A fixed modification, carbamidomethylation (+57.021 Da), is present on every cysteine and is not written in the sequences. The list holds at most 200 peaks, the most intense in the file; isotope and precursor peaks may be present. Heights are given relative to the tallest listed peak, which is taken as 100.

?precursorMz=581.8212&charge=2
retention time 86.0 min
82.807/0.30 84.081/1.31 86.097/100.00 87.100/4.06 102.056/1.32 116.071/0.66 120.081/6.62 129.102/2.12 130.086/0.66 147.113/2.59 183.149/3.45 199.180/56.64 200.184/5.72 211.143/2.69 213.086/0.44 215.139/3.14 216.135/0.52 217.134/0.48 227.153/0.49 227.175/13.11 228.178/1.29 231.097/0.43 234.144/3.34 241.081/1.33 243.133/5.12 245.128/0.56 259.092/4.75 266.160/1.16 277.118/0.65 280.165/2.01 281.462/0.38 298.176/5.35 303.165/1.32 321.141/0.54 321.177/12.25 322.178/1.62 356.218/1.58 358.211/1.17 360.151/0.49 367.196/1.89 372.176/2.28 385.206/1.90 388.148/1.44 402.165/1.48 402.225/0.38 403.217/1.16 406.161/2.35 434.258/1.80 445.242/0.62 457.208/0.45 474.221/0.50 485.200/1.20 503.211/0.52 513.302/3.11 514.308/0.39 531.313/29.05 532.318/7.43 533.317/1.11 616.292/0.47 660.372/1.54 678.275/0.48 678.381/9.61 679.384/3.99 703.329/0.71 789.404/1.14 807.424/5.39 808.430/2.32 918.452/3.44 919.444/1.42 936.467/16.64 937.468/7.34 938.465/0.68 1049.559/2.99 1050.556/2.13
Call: IIEEFPLSSK (prob. 99%)
Mods: none
Theoretical neutral mass: 1161.6281 Da
Bond coverage: 9 of 9
Observed mass: 1161.628 Da
Stretches of unproven order: none
Annotated peaks:
ion	m/z
Imm-K-NH3	84.081
Imm-L/I	86.097
Imm-L/I M+1	87.100
Imm-E	102.056
Imm-F	120.081
y1-H2O	129.102
y1-NH3	130.086
y1	147.113
internal-PL-CO	183.149
a2	199.180
a2 M+1	200.184
internal-PL	211.143
internal-IE-CO	215.139
y2-H2O	216.135
internal-FP-CO	217.134
b2	227.175
b2 M+1	228.178
internal-EE-CO	231.097
y2	234.144
internal-EE-H2O	241.081
internal-IE	243.133
internal-FP	245.128
internal-EE	259.092
y5^2	266.160
internal-EF	277.118
internal-PLS-H2O	280.165
internal-PLS	298.176
y3-H2O	303.165
y3	321.177
y3 M+1	322.178
b3	356.218
internal-FPL	358.211
internal-IEE	372.176
internal-PLSS	385.206
internal-EEF-H2O	388.148
internal-EEF	406.161
y4	434.258
internal-FPLS	445.242
internal-EEFP	503.211
y5-H2O	513.302
y5-H2O M+1	514.308
y5	531.313
y5 M+1	532.318
y5 M+2	533.317
y6-H2O	660.372
y6	678.381
y6 M+1	679.384
y7	807.424
y7 M+1	808.430
y8-H2O	918.452
y8-NH3	919.444
y8	936.467
y8 M+1	937.468
y8 M+2	938.465
y9	1049.559
y9 M+1	1050.556

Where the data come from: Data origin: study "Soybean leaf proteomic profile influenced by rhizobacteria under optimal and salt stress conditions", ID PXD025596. The sample was obtained from Glycine max. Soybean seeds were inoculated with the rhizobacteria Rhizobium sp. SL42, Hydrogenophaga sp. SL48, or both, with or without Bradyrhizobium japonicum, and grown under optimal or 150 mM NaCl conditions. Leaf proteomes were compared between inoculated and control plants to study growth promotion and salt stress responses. Leaf protein extracted with a plant total protein kit after methanol/acetone washes, tryptic digestion, shotgun LC-MS/MS on Orbitrap, Mascot search against soybean RefSeq. Sample conditions: material: leaf; setting: growth chamber, vermiculite; time: 28 days after planting. Proteolysis: trypsin. Measurements were performed with Q Exactive HF as the instrument.